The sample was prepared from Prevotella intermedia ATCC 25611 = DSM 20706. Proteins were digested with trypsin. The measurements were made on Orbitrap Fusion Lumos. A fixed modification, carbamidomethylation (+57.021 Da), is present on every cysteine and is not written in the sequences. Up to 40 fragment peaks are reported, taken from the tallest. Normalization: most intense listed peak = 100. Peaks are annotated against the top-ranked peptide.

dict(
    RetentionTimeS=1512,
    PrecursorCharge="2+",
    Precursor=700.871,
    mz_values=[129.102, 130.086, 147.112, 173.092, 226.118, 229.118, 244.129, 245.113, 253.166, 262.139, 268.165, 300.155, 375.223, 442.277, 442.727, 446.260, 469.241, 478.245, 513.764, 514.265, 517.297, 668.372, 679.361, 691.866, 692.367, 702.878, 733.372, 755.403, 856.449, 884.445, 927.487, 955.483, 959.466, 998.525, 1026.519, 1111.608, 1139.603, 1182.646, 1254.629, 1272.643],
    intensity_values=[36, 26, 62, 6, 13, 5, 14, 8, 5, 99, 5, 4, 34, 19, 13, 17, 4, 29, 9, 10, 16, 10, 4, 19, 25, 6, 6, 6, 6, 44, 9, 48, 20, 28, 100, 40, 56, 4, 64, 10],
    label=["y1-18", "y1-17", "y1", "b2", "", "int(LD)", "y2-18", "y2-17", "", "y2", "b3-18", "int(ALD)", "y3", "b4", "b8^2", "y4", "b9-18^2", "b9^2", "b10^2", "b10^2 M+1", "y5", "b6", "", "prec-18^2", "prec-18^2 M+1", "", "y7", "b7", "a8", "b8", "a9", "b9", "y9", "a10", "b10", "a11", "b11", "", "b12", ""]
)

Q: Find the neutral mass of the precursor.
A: 1399.727 Da [(m/z − 1.00728) × 2].

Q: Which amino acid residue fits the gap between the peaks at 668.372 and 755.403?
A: gap=87.031; residue=serine (S); residue mass=87.032

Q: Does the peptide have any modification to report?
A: No, none.

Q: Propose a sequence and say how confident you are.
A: ATLRPESEAALDK (secure, 99%)

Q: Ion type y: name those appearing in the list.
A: y1, y2, y3, y4, y5, y7 and y9.

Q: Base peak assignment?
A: The signal at m/z 1026.519 corresponds to b10, namely the first 10 residues (ATLRPESEAA), charge 1+.